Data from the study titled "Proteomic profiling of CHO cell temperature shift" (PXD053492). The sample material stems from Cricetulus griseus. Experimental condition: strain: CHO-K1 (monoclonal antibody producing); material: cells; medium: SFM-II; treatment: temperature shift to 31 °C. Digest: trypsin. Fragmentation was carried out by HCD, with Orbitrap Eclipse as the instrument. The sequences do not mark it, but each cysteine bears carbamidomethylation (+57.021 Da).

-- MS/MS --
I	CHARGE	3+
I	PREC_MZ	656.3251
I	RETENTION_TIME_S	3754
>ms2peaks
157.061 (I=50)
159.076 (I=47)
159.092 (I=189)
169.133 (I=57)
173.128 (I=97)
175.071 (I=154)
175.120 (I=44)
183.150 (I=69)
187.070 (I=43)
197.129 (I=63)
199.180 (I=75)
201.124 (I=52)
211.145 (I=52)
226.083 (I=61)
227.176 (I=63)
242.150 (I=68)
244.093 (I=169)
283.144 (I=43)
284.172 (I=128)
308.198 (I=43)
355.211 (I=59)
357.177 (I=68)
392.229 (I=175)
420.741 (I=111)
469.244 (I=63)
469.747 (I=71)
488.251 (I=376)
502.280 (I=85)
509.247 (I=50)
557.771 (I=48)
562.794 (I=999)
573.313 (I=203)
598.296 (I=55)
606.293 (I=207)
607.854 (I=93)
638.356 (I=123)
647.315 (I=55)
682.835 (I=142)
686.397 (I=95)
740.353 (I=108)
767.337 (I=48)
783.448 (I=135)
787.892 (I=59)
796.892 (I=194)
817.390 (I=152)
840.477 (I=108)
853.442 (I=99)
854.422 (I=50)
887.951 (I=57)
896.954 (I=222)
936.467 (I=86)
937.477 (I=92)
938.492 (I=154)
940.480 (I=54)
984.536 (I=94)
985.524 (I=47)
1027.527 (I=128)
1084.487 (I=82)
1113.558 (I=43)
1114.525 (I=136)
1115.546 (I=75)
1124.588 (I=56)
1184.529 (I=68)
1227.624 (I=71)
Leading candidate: SSSILDHNEGSGPLAFAHK, probability 99%
Error: -0.5 ppm | Matched intensity: 39% | Cleavages seen: 15 of 18 | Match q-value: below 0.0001 | Precursor neutral mass: 1965.953 Da
Fragment annotation: 284.172 is y2, 355.211 is y3, 502.280 is y4, 573.313 is y5, 686.397 is y6, 783.448 is y7, 392.229 is y7(2+), 840.477 is y8, 420.741 is y8(2+), 984.536 is y10, 1113.558 is y11, 1227.624 is y12, 682.835 is y13(2+), 796.892 is y15(2+), 853.442 is y16(2+), 896.954 is y17(2+), 940.480 is y18(2+), 175.071 is b2, 740.353 is b7, 1184.529 is b12, 787.892 is y15-H2O(2+), 887.951 is y17-H2O(2+), 157.061 is b2-H2O, 244.093 is b3-H2O, 357.177 is b4-H2O